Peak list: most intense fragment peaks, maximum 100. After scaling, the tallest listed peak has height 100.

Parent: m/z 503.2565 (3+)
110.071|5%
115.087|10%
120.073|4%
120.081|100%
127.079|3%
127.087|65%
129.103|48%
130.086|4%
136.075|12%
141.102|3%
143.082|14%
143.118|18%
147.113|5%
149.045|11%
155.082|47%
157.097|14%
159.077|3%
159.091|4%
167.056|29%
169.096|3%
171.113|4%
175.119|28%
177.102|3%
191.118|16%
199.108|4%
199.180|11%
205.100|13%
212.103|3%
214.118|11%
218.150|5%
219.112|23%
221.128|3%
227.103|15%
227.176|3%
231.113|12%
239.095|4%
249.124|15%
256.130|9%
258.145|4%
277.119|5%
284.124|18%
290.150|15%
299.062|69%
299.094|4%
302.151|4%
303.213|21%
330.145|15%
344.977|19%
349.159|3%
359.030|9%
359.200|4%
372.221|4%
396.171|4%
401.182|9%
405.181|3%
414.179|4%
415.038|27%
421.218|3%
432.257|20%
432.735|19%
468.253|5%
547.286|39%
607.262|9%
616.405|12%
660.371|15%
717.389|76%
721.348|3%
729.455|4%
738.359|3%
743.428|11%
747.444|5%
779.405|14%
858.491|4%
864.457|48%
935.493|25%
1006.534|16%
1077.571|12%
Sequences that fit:
1. GPEFAAAFGIDEKR [99%]
Modified residues: none; Formula: C68H102N18O21; Bonds covered: 12 of 13; From protein: Cupin type-1 domain-containing protein (LOC101257482, A0A3Q7H0U9); Location: 415-428; Species: Solanum lycopersicum; Precursor neutral mass: 1506.748 Da
Fragment matches:
m/z 120.081: imm(F)
m/z 717.389: y_6
m/z 127.087: a_2
m/z 864.457: y_7
m/z 155.082: b_2
m/z 547.286: y_4
m/z 175.119: y_1
m/z 935.493: y_8
m/z 219.112: internal FA
m/z 303.213: y_2
m/z 432.257: y_3
m/z 432.735: y_7 2+
m/z 284.124: b_3
m/z 143.118: internal GI-CO
m/z 191.118: internal FA-CO
m/z 1006.534: y_9
m/z 227.103: internal PE
m/z 290.150: internal FAA
m/z 249.124: internal EF-CO
m/z 660.371: y_5
m/z 143.082: internal AA
m/z 205.100: internal FG
m/z 1077.571: y_10
m/z 214.118: internal AAA
m/z 115.087: internal AA-CO
m/z 256.130: a_3
m/z 277.119: internal EF
m/z 468.253: y_8 2+
m/z 171.113: internal GI
m/z 199.108: internal PE-CO
m/z 359.200: y_6 2+
m/z 258.145: internal EK
m/z 177.102: internal FG-CO

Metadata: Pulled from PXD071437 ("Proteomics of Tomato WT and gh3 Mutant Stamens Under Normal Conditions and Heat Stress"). Taxonomy: Solanum lycopersicum. Sample details: strain: Micro-Tom; material: stamens from 10 mm floral buds. Digestion enzyme: trypsin. Data acquired on Q Exactive.